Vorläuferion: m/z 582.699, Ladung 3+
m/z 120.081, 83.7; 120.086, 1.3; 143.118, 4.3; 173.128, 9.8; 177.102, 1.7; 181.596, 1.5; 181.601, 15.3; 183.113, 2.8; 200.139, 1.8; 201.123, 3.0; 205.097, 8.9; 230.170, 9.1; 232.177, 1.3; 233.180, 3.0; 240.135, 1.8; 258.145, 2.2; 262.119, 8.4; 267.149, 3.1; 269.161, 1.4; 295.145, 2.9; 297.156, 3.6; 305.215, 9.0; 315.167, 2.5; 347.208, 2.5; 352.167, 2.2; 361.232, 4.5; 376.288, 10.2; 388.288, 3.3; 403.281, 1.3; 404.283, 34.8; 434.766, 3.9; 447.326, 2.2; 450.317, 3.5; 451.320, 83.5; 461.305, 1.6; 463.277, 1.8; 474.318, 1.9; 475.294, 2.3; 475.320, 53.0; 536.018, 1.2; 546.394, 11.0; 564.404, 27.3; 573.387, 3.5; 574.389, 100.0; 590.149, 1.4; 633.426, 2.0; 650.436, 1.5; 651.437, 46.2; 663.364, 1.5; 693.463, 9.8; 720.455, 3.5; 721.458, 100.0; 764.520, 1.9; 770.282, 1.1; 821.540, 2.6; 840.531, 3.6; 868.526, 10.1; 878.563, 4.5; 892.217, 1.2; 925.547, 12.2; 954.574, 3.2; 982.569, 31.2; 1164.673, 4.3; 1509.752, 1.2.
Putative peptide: [+304.2071]-VAVFFGGLSIK[+304.2071]
Est. probability: 0.99
Mods: a TMTpro tag on the N-terminus and a TMTpro tag on K11 | Elemental formula: C72[13C]14H138N14[15N]4O19 | Matched intensity: 89% | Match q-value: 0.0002 | Protein match: Spliceosome RNA helicase Ddx39b (Ddx39b, Q9Z1N5) | Location: 145-155 | Organism: Mus musculus | Order not fixed by the main ion series: none
Interpreted peaks:
120.08	immonium F
173.13	internal LS-CO
177.10	internal FG-CO
183.11	internal LS-H2O
201.12	internal LS
205.10	internal FG
240.14	internal GLS-H2O
258.15	internal GLS
262.12	internal FGG
267.15	internal FF-CO
295.15	internal FF
305.22	intact tag
315.17	internal GGLS
352.17	internal FFG
376.29	a1
404.28	b1
447.33	a2
451.32	y1
475.32	b2
546.39	a3
564.40	y2
574.39	b3
633.43	y3-H2O
651.44	y3
693.46	a4
721.46	b4
764.52	y4
821.54	y5
840.53	a5
868.53	b5
878.56	y6
925.55	b6
954.57	a7
982.57	b7
1164.67	b9-H2O

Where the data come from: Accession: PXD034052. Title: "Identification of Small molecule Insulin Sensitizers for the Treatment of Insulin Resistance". Sample: Mus musculus. Recorded for this sample: multiplex: pooled TMTpro-16plex channels of mixed experimental conditions. Peptides were produced with trypsin as the protease. Note that the data were acquired on Orbitrap Eclipse with HCD fragmentation.